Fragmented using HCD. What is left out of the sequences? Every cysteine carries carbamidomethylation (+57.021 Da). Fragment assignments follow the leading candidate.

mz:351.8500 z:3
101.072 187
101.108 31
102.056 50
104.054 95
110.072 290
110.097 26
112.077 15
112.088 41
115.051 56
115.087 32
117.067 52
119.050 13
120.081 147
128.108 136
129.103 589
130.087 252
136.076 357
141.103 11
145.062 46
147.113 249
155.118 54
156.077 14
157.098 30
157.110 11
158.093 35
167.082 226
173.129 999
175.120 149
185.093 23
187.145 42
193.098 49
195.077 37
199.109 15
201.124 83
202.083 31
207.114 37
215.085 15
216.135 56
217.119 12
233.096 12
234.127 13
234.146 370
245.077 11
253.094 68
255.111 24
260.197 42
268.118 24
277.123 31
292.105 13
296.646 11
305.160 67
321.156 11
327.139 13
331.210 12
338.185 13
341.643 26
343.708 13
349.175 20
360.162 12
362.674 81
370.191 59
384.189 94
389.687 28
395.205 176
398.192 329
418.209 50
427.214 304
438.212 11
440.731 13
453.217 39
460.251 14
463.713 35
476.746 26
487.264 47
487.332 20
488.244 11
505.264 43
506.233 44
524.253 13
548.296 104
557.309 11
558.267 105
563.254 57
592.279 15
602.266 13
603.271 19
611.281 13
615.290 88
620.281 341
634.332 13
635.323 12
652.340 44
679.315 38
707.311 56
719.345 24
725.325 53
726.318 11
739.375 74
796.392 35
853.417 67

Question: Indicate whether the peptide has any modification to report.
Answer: No, there is none to report.

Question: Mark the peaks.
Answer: a2 = 173.129; y1-H2O = 129.103; y2 = 234.146; y8 2+ = 427.214; y1-NH3 = 130.087; y1 = 147.113; imm. F = 120.081; b5-H2O = 384.189; b2 = 201.124; y6 = 739.375; y8 = 853.417; y6 2+ = 370.191; y2-H2O = 216.135; y8-H2O 2+ = 418.209; y4-H2O = 487.264; internal SFRD = 506.233; y5 = 652.340; imm. R-NH3 = 112.088; y7 = 796.392; internal GGS = 202.083; imm. K = 101.108; y9 2+ = 476.746; y3 = 349.175; y5-H2O = 634.332; y5-NH3 = 635.323; y2-NH3 = 217.119; y4-NH3 = 488.244

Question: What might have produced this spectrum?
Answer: TVGGSFRDSK (0.99)

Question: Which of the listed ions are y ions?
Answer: y1, y2, y3, y5, y6, y7, y8 and y9.